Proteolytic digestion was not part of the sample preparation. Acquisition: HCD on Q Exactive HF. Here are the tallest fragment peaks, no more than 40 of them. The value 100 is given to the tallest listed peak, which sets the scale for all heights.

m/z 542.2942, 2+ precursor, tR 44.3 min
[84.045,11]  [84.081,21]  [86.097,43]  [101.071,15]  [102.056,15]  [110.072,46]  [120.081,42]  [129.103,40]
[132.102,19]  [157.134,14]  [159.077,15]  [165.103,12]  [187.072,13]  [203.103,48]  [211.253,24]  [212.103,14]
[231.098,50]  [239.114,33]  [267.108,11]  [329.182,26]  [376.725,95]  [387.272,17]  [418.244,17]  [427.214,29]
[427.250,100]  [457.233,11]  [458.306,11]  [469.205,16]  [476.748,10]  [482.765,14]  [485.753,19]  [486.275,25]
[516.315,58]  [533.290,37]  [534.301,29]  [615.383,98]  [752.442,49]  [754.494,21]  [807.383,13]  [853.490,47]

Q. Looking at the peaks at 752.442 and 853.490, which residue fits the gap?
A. Here the gap is 101.048, a match for threonine (T) with its residue mass of 101.048.

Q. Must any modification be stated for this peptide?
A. No, none to report.

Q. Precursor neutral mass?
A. Multiplying (m/z − 1.00728) by 2 gives a neutral mass of 1082.574 Da.

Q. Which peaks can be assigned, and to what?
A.
immonium E-H2O: 84.045
immonium L/I: 86.097
immonium E: 102.056
immonium H: 110.072
y1: 132.102
a2: 203.103
b2: 231.098
int TH: 239.114
y6^2: 376.725
y3: 387.272
y7-H2O^2: 418.244
b7^2: 427.214
y7^2: 427.250
b4: 469.205
b8^2: 476.748
y8-H2O^2: 482.765
y4: 516.315
prec-H2O^2: 533.290
y5: 615.383
y6: 752.442
y7: 853.490

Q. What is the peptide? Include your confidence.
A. TETHVERVL
Match probability: 99%

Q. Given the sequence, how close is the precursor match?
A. The calculated m/z comes out at 542.2933, for an error of +1.7 ppm.